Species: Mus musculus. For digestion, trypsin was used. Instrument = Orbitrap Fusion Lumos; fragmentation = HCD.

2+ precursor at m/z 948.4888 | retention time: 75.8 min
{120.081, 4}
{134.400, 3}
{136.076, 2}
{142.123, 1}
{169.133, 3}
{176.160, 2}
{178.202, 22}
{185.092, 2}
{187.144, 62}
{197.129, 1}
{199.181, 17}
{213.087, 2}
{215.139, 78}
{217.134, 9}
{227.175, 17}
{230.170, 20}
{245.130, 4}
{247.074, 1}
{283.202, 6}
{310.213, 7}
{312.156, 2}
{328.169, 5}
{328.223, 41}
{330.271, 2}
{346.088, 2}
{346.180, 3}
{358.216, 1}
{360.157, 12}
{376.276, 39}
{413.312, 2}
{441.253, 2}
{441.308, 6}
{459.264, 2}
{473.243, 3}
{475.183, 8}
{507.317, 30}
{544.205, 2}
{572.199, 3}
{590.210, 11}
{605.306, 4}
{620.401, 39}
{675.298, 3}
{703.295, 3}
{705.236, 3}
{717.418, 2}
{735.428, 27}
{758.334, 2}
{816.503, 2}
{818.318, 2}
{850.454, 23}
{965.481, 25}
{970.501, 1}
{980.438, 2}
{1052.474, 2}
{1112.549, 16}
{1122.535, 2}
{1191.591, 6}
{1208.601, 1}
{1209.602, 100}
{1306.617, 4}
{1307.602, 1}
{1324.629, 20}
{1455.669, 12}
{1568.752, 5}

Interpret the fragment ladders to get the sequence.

Taking the precursor at m/z 948.4888 with its charge of 2+, we get a neutral mass of 1894.963 Da.

From a start of water plus a proton (19.018), the y ions read from the C-terminal end:
y1 376.276: +357.258 = K(+229.16)
y2 507.317: +131.041 = M
y3 620.401: +113.084 = L/I
y4 735.428: +115.027 = D
y5 850.454: +115.026 = D
y6 965.481: +115.027 = D
y7 1112.549: +147.068 = F
y8 1209.602: +97.053 = P
y9 1324.629: +115.027 = D
y10 1455.669: +131.040 = M
y11 1568.752: +113.083 = L/I
Step from the final y ion to the whole peptide (MH+): 327.22 = a stretch of undetermined residues

Beginning at a proton (1.007), read the b ions from the N-terminus:
b2 215.139: +214.132 = a gap that fits L/I + T (order open)
b3 328.223: +113.084 = L/I
b4 441.308: +113.085 = L/I

These singly charged ions give only part of the sequence: <gap 214.132>LLMDPFDDDLMK(tmt). I and L are not distinguished.

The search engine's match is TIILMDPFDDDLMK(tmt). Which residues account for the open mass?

214.132 = TI (calculated 214.132)
Calculated mass 1894.962 Da; observed 1894.963 Da.

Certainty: 99%
Ion assignments:
y1: 376.276
y2: 507.317
y3: 620.401
y4: 735.428
y5: 850.454
y6: 965.481
y7: 1112.549
y8: 1209.602
y8++: 605.306
y9: 1324.629
y10: 1455.669
y11: 1568.752
b2: 215.139
b3: 328.223
b4: 441.308
y4-H2O: 717.418
y8-H2O: 1191.591
y9-H2O: 1306.617
y9-NH3: 1307.602
b2-H2O: 197.129
b3-H2O: 310.213
a2: 187.144
a4: 413.312
int DP-CO: 185.092
int II-CO: 199.181
int DP: 213.087
int II: 227.175
int LM: 245.130
int MD: 247.074
int DDD: 346.088
int ILM: 358.216
int LMD: 360.157
int ILMD: 473.243
int DPFD: 475.183
int PFDDD: 590.210
int PFDDDL: 703.295
F immonium: 120.081
whole tag: 230.170